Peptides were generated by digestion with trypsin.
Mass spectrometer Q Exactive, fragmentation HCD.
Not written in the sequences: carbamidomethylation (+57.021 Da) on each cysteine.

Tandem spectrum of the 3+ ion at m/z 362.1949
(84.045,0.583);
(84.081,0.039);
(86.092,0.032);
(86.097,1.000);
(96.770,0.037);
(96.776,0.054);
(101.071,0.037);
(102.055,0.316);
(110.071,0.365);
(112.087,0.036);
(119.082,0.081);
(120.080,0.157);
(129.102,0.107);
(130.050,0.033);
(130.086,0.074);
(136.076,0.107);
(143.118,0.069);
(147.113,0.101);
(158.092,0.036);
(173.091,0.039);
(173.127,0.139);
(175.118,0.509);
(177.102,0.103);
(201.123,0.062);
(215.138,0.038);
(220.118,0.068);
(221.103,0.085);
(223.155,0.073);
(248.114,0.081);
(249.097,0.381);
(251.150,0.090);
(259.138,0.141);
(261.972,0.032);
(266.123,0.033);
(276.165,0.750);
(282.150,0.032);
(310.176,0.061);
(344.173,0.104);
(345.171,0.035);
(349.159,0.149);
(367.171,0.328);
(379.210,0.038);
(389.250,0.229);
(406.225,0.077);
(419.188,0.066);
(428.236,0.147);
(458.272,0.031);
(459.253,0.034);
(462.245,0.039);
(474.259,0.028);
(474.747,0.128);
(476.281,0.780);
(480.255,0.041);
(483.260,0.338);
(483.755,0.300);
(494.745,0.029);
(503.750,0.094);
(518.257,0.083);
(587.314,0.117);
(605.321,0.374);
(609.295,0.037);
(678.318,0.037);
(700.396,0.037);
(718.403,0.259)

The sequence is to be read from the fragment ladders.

The precursor is at m/z 362.1949, its charge is 3+, and its neutral mass is 1083.563 Da.

y ions in order from the C-terminus, measured from water plus a proton (19.018):
y1 175.118: +156.100 = R
y2 276.165: +101.047 = T
y3 389.250: +113.085 = L/I
y4 476.281: +87.031 = S
y5 605.321: +129.040 = E
y6 718.403: +113.082 = L/I
From the end of the y ladder to the whole peptide (MH+): 366.17 = a gap, left open

Starting from a proton (1.007), the b series reads from the N-terminus:
b(n) 367.171: +366.164 = a gap, left open
b(n) 480.255: +113.084 = L/I
b(n) 609.295: +129.040 = E

Combined: [366.164 Da]LESLTR. These steps give only the mass of each gap. Read L as L or I.

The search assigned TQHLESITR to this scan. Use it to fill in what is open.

366.164 = TQH (calculated 366.165)
The whole peptide comes to 1083.567 Da, against 1083.563 measured.

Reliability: 99%
Fragment matches: 86.097 imm(L/I) | 476.281 y4 | 276.165 y2 | 84.045 imm(E-H2O) | 175.118 y1 | 605.321 y5 | 110.071 imm(H) | 483.260 y8-H2O²⁺ | 367.171 b3 | 102.055 imm(E) | 483.755 y8-NH3²⁺ | 718.403 y6 | 389.250 y3 | 349.159 b3-H2O | 428.236 y7²⁺ | 259.138 y2-NH3 | 173.127 int(SI-CO) | 587.314 y5-H2O | 251.150 int(HL) | 223.155 int(HL-CO) | 201.123 int(SI) | 480.255 b4 | 462.245 b4-H2O | 379.210 int(QHL) | 215.138 int(IT) | 101.071 imm(Q) | 678.318 b6-H2O | 609.295 b5 | 700.396 y6-H2O | 158.092 y1-NH3 | 112.087 imm(R-NH3) | 459.253 y4-NH3 | 266.123 int(QH) | 458.272 y4-H2O